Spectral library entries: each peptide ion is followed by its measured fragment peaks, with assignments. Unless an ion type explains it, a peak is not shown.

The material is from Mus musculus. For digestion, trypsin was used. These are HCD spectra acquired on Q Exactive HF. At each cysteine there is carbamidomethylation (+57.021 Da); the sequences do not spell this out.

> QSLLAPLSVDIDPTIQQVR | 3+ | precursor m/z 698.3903
101.071	14	a(1)
158.092	4	y(1)-NH3
159.113	4	int(SV-CO)
171.113	5	int(PT-CO)
173.128	8	int(SL-CO)
175.119	11	y(1)
183.149	8	int(PL-CO)
187.108	7	int(SV)
198.087	5	b(2)-H2O
199.107	5	int(PT)
201.123	17	int(SL)
211.144	8	int(PL)
215.102	7	int(VD)
216.097	8	b(2)
229.118	7	int(DI)
274.187	5	y(2)
280.165	8	int(PLS-H2O)
282.181	4	int(LAP)
298.175	5	int(PLS)
302.134	7	int(SVD)
311.172	8	b(3)-H2O
329.181	7	b(3)
344.145	5	int(DID)
397.244	9	int(PLSV)
402.245	6	y(3)
421.251	4	y(7) 2+
425.239	7	b(4)-NH3
495.292	9	b(5)-H2O
496.279	4	b(5)-NH3
512.269	23	int(PLSVD)
513.305	8	b(5)
530.303	21	y(4)
643.386	12	y(5)
744.430	12	y(6)
792.458	11	b(8)-H2O
824.461	7	y(7)-NH3
841.486	100	y(7)
956.515	28	y(8)
1184.623	8	y(10)
Match probability: 99%

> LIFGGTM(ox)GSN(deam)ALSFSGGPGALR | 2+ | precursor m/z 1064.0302
120.081	92	F immonium
159.076	7	int(GT)
175.119	41	y(1)
198.087	12	int(GGT-H2O)
199.180	58	a(2)
205.097	8	int(FG)
212.102	14	int(GGP)
216.098	8	int(GGT)
226.118	10	int(PGA)
227.175	48	b(2)
262.118	11	int(FGG)
288.202	18	y(2)
359.239	7	y(3)
363.132	9	int(GGTM(ox))
363.165	8	int(FGGT)
513.313	33	y(5)
570.336	31	y(6)
627.356	46	y(7)
714.388	72	y(8)
861.456	39	y(9)
948.487	100	y(10)
1061.575	60	y(11)
1132.607	64	y(12)
1247.635	74	y(13)
1334.661	18	y(14)
1373.665	7	y(15)-H2O
1391.688	52	y(15)
1474.724	11	y(16)-CH4SO
1539.717	7	b(16)-H2O
Match probability: 99%